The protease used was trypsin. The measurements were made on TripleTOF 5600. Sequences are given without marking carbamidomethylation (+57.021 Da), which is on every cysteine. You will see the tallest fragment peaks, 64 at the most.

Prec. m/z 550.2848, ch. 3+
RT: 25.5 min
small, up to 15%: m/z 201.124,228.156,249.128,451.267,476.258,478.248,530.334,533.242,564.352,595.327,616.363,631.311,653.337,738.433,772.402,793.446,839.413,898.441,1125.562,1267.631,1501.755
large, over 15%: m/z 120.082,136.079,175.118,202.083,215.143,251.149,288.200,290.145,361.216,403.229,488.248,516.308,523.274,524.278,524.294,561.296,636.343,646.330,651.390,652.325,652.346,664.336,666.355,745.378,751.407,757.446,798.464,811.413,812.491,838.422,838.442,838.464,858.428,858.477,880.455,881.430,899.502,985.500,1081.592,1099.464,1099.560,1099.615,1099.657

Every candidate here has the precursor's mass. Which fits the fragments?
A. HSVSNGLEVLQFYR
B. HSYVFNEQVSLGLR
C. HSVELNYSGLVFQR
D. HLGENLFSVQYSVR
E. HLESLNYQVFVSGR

Choice D (HLGENLFSVQYSVR).

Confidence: almost certain, 99%
Interpreted peaks: 120.082 is immonium F | 175.118 is y1 | 251.149 is b2 | 361.216 is y3 | 524.278 is y4 | 533.242 is b5-H2O | 636.343 is a6 | 646.330 is b6-H2O | 652.346 is y5 | 664.336 is b6 | 751.407 is y6 | 811.413 is b7 | 838.442 is y7 | 881.430 is b8-NH3 | 898.441 is b8 | 985.500 is y8 | 1125.562 is b10